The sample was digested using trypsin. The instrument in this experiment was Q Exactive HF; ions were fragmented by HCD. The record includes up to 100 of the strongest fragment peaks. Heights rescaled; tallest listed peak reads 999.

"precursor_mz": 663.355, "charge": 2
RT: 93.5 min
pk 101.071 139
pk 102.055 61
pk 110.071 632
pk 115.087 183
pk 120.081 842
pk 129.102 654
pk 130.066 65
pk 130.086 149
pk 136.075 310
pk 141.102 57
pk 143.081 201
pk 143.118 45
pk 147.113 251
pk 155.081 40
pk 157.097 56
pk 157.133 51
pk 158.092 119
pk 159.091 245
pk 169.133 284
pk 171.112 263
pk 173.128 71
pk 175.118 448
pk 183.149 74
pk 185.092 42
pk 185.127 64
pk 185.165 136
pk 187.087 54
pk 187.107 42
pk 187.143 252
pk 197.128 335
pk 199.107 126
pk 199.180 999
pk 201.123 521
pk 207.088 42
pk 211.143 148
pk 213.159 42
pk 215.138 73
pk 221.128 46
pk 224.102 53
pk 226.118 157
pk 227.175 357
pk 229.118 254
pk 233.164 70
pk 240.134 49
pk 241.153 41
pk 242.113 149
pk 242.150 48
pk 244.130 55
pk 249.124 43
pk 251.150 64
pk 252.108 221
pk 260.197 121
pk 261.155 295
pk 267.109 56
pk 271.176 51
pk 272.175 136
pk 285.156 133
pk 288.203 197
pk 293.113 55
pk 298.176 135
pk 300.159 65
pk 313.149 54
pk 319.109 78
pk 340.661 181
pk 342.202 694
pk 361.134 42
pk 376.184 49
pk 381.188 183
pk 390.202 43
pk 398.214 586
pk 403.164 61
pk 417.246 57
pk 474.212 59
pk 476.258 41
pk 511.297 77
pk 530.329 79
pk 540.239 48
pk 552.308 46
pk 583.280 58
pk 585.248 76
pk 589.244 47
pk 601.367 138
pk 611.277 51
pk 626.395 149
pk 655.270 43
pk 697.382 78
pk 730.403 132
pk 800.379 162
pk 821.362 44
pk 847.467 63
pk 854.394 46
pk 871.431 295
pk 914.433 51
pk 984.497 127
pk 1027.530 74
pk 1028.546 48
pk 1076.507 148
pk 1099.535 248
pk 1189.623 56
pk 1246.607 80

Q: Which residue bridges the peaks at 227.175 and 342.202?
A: A gap of 115.027 fits aspartate (D), residue mass 115.027.

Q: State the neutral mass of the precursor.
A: Using (m/z − 1.00728) × 2, the mass is 1324.695 Da.

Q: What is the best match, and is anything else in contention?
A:
1. LLDIACWLHNK, high, 99%

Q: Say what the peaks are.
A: 147.113 [y1+ +K], 261.155 [y2+ +N], 398.214 [y3+ +H], 511.297 [y4+ +L], 697.382 [y5+ +W], 800.379 [y6+ +C], 871.431 [y7+ +A], 984.497 [y8+ +I], 1099.535 [y9+ +D], 227.175 [b2+ +LL], 342.202 [b3+ +D], 129.102 [y1-H2O+], 130.086 [y1-NH3+], 244.130 [y2-NH3+], 381.188 [y3-NH3+], 854.394 [y7-NH3+], 199.180 [a2+], 361.134 [ACW internal], 403.164 [DIAC internal], 474.212 [IACW internal], 540.239 [CWLH internal], 110.071 [imm H], 159.091 [imm W]

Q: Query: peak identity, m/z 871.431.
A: m/z 871.431 is assigned as y7+, that is, the last 7 residues (ACWLHNK), charge 1+.

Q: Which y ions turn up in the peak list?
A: y1, y2, y3, y4, y5, y6, y7, y8 and y9.

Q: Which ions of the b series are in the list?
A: b2 and b3.

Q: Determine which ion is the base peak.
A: That's a2+ at m/z 199.180, in other words the first 2 residues (LL), charge 1+, minus CO.